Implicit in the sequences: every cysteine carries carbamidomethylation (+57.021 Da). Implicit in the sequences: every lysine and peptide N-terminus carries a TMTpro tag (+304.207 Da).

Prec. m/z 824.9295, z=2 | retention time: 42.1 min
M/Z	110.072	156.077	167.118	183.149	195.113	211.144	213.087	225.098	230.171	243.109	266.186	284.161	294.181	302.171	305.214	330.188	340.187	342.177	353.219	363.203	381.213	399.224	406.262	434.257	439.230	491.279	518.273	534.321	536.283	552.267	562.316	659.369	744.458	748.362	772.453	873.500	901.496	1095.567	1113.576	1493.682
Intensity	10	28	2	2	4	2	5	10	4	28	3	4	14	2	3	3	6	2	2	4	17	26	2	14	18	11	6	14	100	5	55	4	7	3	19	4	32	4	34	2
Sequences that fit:
#1 EGAPIEPDPPVSH 0.99
Chemical formula: C67[13C]7H114N16[15N]2O24
Calculated mass: 1647.8429 Da
Precursor mass error: +0.9 ppm
Intensity explained: 91%
Protein match: Serine/threonine-protein phosphatase PGAM5, mitochondrial (PGAM5, Q96HS1)
Specificity: one end was not made by the enzyme
Marked peaks: 110.072 imm(H); 156.077 y1; 167.118 internal-PP-CO; 183.149 internal-PI-CO; 195.113 internal-PP; 211.144 internal-PI; 213.087 internal-PD; 225.098 y2-H2O; 243.109 y2; 284.161 internal-PVS; 294.181 internal-PPV; 305.214 intact tag; 340.187 internal-PIE; 342.177 y3; 381.213 internal-PPVS; 406.262 a1; 434.257 b1; 439.230 y4; 491.279 b2; 518.273 y5-H2O; 534.321 a3; 536.283 y5; 552.267 internal-PIEPD; 562.316 b3; 659.369 b4; 744.458 a5; 748.362 y7; 772.453 b5; 873.500 a6; 901.496 b6; 1095.567 b8-H2O; 1113.576 b8

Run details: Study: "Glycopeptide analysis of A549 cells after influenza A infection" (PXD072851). Sample conditions: organism: Homo sapiens; influenza A virus; strain: A549; material: cells; fraction: F14. Enzyme used for proteolysis: trypsin. Fragmentation was carried out by HCD.